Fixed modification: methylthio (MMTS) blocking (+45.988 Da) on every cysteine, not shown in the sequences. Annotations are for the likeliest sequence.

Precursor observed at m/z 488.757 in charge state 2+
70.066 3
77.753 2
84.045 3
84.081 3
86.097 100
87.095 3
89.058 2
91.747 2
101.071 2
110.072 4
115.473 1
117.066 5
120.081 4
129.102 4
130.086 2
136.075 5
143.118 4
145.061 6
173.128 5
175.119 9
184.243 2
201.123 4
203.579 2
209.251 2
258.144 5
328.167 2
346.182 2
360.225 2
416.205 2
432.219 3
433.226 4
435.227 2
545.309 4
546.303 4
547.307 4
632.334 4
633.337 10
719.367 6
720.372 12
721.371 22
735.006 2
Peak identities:
  175.119 y1
  432.219 y3
  632.334 y5
  719.367 y6
  145.061 b2
  258.144 b3
  117.066 a2
  173.128 int LS-CO
  201.123 int LS
  84.045 immonium E-H2O
  86.097 immonium L/I
  101.071 immonium Q
Interpretation: SGLSSIQER
Confidence in the match: very strong, 99%
Mods: none
Intensity explained: 57%
Bond coverage: 5 of 8
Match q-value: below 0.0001
Protein match: Myosin heavy chain, muscle-like (LOC103512418, A0A3Q0IZQ4)
Residues: 242-250
Neutral mass: 975.499 Da
Order taken from the database: S1-G2, S5-I6, Q7-E8

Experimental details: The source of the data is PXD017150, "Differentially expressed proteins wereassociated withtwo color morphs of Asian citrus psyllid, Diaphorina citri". Derived from Diaphorina citri. The proteins were cleaved with trypsin. The instrument in this experiment was Q Exactive.